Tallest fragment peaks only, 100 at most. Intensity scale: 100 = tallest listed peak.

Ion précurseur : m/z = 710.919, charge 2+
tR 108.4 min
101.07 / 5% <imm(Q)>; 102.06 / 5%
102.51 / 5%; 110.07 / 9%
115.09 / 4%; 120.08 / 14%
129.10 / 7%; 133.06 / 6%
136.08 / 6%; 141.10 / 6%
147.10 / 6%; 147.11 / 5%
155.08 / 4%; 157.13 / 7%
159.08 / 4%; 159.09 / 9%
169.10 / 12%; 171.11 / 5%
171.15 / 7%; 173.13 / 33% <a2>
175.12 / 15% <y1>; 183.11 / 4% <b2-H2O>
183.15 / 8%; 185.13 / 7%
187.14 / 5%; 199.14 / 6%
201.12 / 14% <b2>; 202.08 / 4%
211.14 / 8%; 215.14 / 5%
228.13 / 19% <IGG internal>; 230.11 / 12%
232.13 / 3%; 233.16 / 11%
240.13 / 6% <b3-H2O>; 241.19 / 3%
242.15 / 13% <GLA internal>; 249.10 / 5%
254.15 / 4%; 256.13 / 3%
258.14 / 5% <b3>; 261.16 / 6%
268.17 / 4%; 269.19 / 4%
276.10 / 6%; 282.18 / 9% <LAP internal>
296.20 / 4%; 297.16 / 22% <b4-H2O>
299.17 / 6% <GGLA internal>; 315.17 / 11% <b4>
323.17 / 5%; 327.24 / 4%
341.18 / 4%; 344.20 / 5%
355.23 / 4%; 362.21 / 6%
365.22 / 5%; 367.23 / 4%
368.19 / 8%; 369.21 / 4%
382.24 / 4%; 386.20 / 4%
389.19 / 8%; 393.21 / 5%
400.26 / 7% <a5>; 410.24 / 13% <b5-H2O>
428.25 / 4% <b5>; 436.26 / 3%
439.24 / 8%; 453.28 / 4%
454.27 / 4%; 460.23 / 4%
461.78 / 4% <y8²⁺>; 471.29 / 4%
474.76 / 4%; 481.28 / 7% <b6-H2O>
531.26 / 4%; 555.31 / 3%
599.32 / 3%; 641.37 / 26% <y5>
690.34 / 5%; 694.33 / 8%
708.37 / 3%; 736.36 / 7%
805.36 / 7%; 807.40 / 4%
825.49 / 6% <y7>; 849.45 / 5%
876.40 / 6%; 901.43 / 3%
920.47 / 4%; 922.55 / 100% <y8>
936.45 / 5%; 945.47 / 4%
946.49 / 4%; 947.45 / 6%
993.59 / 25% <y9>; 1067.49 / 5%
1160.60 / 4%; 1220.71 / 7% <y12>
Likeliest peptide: SIGGLAPLAPIQQR, probability 0.99
Calculated mass: 1419.8198 Da | Explained intensity: 46% | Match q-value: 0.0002 | Protein's organism: Chlamydomonas reinhardtii | Measured neutral mass: 1419.823 Da | Residues whose order the peaks leave open: S1-I2, L8-A9, P10-Q13

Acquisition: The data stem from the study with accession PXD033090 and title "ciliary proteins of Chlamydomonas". The material is from Chlamydomonas reinhardtii. The study asks how different transition zone proteins control the protein composition of cilia in Chlamydomonas reinhardtii. Cilia were isolated from wild type and three transition zone mutants (tctn1, cep290, nphp4) and profiled by label-free proteomics. Sample conditions: strain: 21gr (CC-1690, mt+); genotype: wild type; material: cilia. Protease: trypsin. The instrument was Q Exactive HF, and the fragmentation method was HCD.